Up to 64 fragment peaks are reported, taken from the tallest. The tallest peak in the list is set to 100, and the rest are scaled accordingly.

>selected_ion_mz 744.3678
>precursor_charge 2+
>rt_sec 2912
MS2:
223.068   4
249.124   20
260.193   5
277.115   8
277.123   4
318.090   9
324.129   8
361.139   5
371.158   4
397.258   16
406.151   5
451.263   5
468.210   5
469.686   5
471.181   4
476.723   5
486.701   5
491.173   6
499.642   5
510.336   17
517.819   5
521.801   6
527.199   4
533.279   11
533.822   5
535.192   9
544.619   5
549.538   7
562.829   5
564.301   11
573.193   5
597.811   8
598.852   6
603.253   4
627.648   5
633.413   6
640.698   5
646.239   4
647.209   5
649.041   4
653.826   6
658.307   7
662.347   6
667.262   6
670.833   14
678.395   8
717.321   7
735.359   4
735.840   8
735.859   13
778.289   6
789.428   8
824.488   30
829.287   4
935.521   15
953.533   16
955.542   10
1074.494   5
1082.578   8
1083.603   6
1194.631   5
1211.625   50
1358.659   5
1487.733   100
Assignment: FEEEENSLLHLK
ID confidence: near certain, 99%
Runners-up: none close
Modified residues: none
Explained intensity: 60%
Bonds covered: 9 of 11
Source protein: Serum paraoxonase/arylesterase 2 (PON2, Q58DS7)
Protein positions: 145-156
Order not shown by the fragments: S7-L8, L11-K12
Ions assigned: a2 (249.124); y2 (260.193); b2 (277.115); y3 (397.258); b3 (406.151); int. SLLH (451.263); y4 (510.336); y9-NH3++ (533.279); b4 (535.192); y10-NH3++ (597.811); b5-H2O (646.239); y11++ (670.833); prec-H2O++ (735.359); prec-NH3++ (735.859); b6 (778.289); y7 (824.488); y8-H2O (935.521); y8 (953.533); y9 (1082.578); y10 (1211.625); prec (1487.733)

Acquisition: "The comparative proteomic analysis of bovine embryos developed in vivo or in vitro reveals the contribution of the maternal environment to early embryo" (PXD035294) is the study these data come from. In terms of species, the sample is from Bos taurus. Recorded for this sample: material: pool of 4 embryos; time: 4-6 cell stage. Proteins were digested with trypsin. Note that the instrument was timsTOF.